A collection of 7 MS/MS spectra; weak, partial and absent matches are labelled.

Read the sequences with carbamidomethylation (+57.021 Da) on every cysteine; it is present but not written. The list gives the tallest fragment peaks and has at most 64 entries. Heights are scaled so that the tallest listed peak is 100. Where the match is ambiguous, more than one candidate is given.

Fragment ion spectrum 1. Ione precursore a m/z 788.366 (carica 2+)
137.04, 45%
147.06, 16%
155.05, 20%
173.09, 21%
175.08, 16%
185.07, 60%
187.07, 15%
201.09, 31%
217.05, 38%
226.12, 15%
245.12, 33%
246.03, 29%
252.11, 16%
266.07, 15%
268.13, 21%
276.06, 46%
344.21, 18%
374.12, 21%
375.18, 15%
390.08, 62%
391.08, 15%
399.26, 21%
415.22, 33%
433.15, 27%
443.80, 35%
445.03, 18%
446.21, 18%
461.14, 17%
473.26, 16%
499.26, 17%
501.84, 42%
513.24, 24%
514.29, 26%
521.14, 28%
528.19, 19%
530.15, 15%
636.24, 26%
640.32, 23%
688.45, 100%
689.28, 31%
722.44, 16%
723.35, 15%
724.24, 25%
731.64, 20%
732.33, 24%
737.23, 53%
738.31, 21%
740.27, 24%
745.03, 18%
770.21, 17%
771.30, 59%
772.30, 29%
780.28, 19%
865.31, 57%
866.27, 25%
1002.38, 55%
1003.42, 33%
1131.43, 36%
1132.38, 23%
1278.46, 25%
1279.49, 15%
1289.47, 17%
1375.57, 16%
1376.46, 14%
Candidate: ISPFEHQTYCQR(+10.01) (0.99)
Matched peaks:
mz,ion
688.45,y10++
185.07,y1+
865.31,y6+
1002.38,y7+
737.23,y5+
501.84,y7++
1131.43,y8+
1003.42,y7+ 13C
201.09,b2+
433.15,y6++
636.24,y4+
866.27,y6+ 13C
1278.46,y9+
1132.38,y8+ 13C
173.09,a2+
738.31,y5+ 13C
473.26,y3+
1375.57,y10+
1279.49,y9+ 13C
1376.46,y10+ 13C

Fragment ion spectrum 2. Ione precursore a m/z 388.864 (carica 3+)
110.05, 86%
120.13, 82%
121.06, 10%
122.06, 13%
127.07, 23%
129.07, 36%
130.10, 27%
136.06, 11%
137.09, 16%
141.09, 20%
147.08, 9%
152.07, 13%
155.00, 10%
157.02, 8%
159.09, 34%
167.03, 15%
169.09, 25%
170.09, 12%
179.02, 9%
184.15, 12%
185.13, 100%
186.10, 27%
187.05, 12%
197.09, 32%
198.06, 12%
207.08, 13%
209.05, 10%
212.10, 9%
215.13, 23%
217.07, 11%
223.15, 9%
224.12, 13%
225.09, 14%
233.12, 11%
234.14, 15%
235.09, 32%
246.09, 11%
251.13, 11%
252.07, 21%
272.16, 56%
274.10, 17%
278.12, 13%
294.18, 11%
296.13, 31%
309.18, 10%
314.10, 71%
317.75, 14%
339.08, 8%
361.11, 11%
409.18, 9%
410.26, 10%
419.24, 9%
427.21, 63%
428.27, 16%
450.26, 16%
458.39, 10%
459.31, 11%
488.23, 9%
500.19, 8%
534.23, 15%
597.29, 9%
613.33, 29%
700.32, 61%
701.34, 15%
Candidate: NVNHSWIER(+10.01) (0.99)
Matched peaks:
mz,ion
185.13,y1+
110.05,H immonium
314.10,y2+
427.21,y3+
700.32,y5+
159.09,W immonium
197.09,b2-NH3+
296.13,y2-H2O+
613.33,y4+
428.27,y3+ 13C
701.34,y5+ 13C
534.23,b5-H2O+
233.12,b4++
419.24,y6++
409.18,y3-H2O+

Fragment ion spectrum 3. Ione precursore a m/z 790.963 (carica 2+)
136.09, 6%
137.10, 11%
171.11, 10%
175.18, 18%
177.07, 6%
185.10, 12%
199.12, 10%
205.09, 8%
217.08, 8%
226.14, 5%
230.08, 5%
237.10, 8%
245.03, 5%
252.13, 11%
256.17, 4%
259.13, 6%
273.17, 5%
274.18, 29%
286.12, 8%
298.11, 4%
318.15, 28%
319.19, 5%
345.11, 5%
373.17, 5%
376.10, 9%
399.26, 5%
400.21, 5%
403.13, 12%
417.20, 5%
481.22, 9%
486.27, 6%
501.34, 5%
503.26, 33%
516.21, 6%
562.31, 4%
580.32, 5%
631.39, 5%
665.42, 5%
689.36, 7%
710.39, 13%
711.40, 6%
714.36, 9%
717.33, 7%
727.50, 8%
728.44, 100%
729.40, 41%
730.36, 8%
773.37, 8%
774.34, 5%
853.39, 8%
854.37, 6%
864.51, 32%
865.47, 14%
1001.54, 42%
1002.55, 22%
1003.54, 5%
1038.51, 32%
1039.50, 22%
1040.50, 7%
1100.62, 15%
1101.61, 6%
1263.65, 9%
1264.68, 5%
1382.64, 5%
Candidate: GFIYVHK(+8.01)PPVHIR(+10.01) (0.99)
Matched peaks:
mz,ion
728.44,y6+
1001.54,y8+
729.40,y6+ 13C
864.51,y7+
318.15,b3+
1002.55,y8+ 13C
1100.62,y9+
865.47,y7+ 13C
710.39,y6-H2O+
185.10,y1+
1263.65,y10+
481.22,b4+
205.09,b2+
853.39,b7+
717.33,b6+
1101.61,y9+ 13C
136.09,Y immonium
516.21,y4-H2O+
177.07,a2+
631.39,y5+
501.34,y8++
1264.68,y10+ 13C
580.32,b5+
417.20,y3-H2O+
562.31,b5-H2O+
298.11,y2+

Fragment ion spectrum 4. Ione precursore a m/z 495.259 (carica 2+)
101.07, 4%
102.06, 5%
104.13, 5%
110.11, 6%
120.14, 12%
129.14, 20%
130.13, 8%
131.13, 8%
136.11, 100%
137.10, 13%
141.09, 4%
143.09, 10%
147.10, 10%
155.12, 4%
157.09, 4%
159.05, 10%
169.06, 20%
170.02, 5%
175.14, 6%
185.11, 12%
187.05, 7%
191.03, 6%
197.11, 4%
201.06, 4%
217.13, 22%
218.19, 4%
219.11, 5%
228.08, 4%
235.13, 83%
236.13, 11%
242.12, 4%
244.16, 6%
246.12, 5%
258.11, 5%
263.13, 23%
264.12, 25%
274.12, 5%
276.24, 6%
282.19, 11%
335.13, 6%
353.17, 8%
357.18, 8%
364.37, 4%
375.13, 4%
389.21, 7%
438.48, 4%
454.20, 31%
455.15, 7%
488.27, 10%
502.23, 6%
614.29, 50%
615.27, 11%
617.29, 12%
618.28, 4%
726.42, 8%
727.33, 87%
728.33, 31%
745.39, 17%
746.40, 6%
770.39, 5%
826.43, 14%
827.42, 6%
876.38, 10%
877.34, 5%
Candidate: YVLCTAPR(+10.01) (0.99)
Matched peaks:
mz,ion
727.33,y6+
235.13,a2+
614.29,y5+
454.20,y4+
728.33,y6+ 13C
264.12,y2-H2O+
263.13,b2+
826.43,y7+
185.11,y1+
282.19,y2+
615.27,y5+ 13C
353.17,y3+
455.15,y4+ 13C
827.42,y7+ 13C
335.13,y3-H2O+

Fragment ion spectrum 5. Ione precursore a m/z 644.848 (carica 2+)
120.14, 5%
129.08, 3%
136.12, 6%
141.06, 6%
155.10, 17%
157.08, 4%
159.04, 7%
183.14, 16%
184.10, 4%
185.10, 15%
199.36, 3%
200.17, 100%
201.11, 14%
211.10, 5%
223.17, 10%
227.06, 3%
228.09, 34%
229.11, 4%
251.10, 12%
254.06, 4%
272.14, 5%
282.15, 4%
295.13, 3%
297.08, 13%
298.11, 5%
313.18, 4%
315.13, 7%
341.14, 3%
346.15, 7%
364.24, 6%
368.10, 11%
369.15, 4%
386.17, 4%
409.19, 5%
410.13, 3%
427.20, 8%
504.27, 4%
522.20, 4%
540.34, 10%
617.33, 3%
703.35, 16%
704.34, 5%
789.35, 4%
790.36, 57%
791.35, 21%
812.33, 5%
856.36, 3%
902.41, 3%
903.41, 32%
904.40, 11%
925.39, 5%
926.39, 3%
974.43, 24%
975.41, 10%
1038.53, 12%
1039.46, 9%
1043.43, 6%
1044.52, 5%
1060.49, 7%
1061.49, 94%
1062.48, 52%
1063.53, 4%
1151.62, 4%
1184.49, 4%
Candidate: NISAISYINQR(+10.01) (0.99)
Matched peaks:
mz,ion
200.17,a2+
1061.49,y9+
790.36,y6+
1062.48,y9+ 13C
228.09,b2+
903.41,y7+
974.43,y8+
791.35,y6+ 13C
703.35,y5+
185.10,y1+
297.08,b3-H2O+
904.40,y7+ 13C
368.10,b4-H2O+
540.34,y4+
975.41,y8+ 13C
427.20,y3+
315.13,b3+
1043.43,y9-H2O+
136.12,Y immonium
704.34,y5+ 13C
409.19,y3-H2O+
211.10,b2-NH3+
386.17,b4+
313.18,y2+
295.13,y2-H2O+

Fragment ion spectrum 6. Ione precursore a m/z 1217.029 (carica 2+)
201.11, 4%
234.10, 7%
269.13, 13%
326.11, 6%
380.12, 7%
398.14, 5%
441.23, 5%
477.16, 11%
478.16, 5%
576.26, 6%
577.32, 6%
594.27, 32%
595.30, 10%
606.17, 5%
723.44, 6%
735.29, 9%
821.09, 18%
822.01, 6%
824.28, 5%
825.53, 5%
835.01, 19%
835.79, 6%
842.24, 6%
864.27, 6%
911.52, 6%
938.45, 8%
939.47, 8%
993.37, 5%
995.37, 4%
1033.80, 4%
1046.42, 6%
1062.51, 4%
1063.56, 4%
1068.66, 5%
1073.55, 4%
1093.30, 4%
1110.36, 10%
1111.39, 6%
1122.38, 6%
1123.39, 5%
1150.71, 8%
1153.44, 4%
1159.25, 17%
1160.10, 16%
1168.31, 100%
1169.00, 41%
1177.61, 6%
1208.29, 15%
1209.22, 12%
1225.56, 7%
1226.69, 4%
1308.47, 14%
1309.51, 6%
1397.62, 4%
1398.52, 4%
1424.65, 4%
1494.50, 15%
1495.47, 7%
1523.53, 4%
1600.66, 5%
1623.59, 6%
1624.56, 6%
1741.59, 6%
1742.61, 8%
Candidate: S(+79.97)TVTGER(+10.01)QSGDGQESTEPVENK(+8.01) (0.55); or STVTGER(+10.01)QS(+79.97)GDGQESTEPVENK(+8.01) (0.20); or STVT(+79.97)GER(+10.01)QSGDGQESTEPVENK(+8.01) (0.10); or ST(+79.97)VTGER(+10.01)QSGDGQESTEPVENK(+8.01) (0.05)
Matched peaks for the first candidate:
mz,ion
1168.31,precursor-H3PO4++
594.27,y5+
821.09,b7+
1494.50,a14+
269.13,y2+ or b2+
595.30,y5+ 13C
1110.36,b11-H3PO4+
938.45,b9-H3PO4+
1225.56,y11+
380.12,y3-H2O+
577.32,y5-NH3+
576.26,y5-H2O+
822.01,b7+ 13C
1111.39,b11-H3PO4+ 13C
911.52,y8+
1741.59,b17-H3PO4+
398.14,y3+
441.23,a4+
824.28,y7+
1424.65,b14-H3PO4+
1093.30,b10+
1226.69,y11+ 13C
1397.62,y13+
995.37,b10-H3PO4+

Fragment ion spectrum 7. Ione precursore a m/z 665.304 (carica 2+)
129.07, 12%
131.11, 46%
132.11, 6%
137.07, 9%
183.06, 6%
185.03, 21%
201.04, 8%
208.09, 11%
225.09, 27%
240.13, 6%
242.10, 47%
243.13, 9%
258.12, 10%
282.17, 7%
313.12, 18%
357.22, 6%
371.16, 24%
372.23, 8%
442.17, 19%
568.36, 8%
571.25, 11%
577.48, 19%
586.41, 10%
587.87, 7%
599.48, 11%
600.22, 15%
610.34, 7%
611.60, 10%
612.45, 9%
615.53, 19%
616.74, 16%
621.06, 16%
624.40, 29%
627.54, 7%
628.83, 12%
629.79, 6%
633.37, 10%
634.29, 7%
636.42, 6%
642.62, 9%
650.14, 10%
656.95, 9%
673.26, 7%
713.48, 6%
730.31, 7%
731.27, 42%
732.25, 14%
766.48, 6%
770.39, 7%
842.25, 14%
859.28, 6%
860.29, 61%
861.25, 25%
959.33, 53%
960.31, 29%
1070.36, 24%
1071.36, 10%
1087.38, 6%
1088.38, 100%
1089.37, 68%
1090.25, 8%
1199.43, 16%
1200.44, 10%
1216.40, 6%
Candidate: LQEVECEEQR(+10.01) (0.99)
Matched peaks:
mz,ion
1088.38,y8+
1089.37,y8+ 13C
860.29,y6+
959.33,y7+
242.10,b2+
731.27,y5+
960.31,y7+ 13C
225.09,b2-NH3+
861.25,y6+ 13C
371.16,b3+
1070.36,y8-H2O+
185.03,y1+
442.17,y3+
313.12,y2+
1199.43,y9-NH3+
732.25,y5+ 13C
842.25,y6-H2O+
571.25,y4+
1200.44,y9-NH3+ 13C
372.23,b3+ 13C
357.22,y5-H2O++
1216.40,y9+

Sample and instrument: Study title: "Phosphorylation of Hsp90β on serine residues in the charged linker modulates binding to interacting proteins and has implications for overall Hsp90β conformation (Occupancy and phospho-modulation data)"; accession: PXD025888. The sample was sourced from Homo sapiens. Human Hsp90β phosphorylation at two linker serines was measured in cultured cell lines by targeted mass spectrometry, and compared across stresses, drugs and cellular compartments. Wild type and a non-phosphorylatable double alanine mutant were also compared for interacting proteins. MS used: Orbitrap Fusion. MS2 resolution: low (0.5 m/z tolerance).